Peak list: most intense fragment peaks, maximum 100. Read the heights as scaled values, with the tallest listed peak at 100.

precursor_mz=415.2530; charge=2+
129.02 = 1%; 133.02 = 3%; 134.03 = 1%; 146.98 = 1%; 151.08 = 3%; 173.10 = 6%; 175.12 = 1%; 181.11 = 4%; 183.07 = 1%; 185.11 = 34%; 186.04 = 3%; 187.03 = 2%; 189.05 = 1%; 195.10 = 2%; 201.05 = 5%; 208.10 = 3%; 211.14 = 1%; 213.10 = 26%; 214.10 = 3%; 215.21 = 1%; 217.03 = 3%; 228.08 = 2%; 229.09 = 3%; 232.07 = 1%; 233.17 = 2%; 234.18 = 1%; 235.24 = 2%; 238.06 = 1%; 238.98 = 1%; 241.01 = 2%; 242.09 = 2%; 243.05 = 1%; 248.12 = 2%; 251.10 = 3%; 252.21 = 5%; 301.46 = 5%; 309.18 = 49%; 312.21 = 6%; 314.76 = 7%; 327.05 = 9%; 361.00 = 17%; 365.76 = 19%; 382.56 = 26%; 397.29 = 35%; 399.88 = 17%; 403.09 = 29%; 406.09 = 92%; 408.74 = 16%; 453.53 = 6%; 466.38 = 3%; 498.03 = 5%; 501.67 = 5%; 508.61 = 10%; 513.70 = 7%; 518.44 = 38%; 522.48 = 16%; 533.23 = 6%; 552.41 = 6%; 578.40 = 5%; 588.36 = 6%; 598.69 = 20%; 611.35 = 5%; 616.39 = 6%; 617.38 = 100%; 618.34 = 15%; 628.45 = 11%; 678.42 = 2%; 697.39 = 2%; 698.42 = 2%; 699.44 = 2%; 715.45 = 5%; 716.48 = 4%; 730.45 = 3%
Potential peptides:
* VIVEHAR(+6)	98%
PTMs: a heavy SILAC label on R7 | Error: +0.2 ppm | Intensity explained: 53% | Bond coverage: 5 of 6 | Stretches of unproven order: E4-H5
Explained peaks: y1 181.11 | a2 185.11 | b2 213.10 | y2-NH3 235.24 | y2 252.21 | y5++ 309.18 | b3 312.21 | y6++ 365.76 | precursor-H2O++ 406.09 | y4 518.44 | b5 578.40 | y5 617.38 | y5 13C 618.34 | y6 730.45

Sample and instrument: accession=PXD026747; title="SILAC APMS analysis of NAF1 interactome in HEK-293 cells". Origin (species): Homo sapiens. Conditions of this sample: strain: Flp-In T-REx 293; material: cells; time: 3 h induction. Digestion of the proteins employed trypsin. Acquisition instrument: LTQ Orbitrap Elite. Fragment masses are of low resolution, good to about 0.5 m/z.